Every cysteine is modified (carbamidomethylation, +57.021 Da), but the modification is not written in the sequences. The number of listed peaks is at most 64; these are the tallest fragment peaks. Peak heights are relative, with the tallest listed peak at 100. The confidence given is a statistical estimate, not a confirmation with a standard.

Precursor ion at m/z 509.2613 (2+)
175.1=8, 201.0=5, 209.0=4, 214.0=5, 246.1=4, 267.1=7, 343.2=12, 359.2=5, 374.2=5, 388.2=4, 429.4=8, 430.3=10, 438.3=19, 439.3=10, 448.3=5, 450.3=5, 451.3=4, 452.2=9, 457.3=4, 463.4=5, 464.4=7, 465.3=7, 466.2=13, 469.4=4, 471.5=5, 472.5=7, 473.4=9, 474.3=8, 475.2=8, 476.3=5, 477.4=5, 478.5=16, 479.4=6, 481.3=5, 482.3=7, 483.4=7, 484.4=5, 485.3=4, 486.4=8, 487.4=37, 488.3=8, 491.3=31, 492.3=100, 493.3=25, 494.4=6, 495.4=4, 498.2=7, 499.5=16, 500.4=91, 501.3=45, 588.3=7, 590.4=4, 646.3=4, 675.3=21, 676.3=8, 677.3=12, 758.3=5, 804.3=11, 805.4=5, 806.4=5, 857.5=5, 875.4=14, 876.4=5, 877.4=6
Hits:
1. WRSSASPAR (0.90)
2. LSARCSPAR (0.05)
Mods: none
Matched intensity: 25%
Neutral mass: 1016.508 Da
Residues whose order the peaks leave open: W1-S4, A5-P7
Explained peaks, taking the likeliest candidate: 175.1 y(1) | 246.1 y(2) | 343.2 y(3) or b(2) | 430.3 b(3) or y(4) | 500.4 p-H2O^2 | 501.3 y(5) | 675.3 y(7) or b(6)

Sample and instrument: Protease used: trypsin. Instrument: LTQ Orbitrap Velos. The fragment scans are low resolution (about ±0.5 m/z).